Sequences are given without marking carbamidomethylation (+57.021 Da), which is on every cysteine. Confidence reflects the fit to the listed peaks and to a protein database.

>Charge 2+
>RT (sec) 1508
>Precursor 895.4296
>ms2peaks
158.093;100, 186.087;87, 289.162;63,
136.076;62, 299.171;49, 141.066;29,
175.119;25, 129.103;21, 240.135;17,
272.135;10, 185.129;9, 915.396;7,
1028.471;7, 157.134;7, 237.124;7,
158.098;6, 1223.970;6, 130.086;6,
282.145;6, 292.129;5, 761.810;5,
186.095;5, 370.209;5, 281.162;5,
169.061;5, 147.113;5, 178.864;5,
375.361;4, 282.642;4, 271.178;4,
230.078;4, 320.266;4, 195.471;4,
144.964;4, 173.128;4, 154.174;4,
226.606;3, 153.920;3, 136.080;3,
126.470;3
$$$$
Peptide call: NALATYQLGYQYDNR
Certainty: 0.99
Modifications: none
Monoisotopic mass: 1788.8431 Da
Precursor mass error: +0.9 ppm
Bonds covered: 7 of 14
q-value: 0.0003
Residues whose order the peaks leave open: N1-A2, T5-Q7, G9-D13
Ions assigned:
* 158.093 = a2+
* 186.087 = b2+
* 289.162 = y2+
* 136.076 = imm(Y)
* 299.171 = b3+
* 175.119 = y1+
* 272.135 = y2-NH3+
* 185.129 = int. AL
* 915.396 = y7+
* 1028.471 = y8+
* 157.134 = int. AL-CO
* 282.145 = b3-NH3+
* 292.129 = int. YQ
* 370.209 = b4+
* 281.162 = b3-H2O+
* 169.061 = b2-NH3+
* 271.178 = a3+
* 230.078 = int. DN

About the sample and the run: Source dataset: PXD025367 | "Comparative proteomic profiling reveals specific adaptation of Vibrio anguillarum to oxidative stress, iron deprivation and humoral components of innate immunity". organism=Vibrio anguillarum. Digestion was done with trypsin. Fragmentation was carried out by HCD, with Q Exactive as the instrument.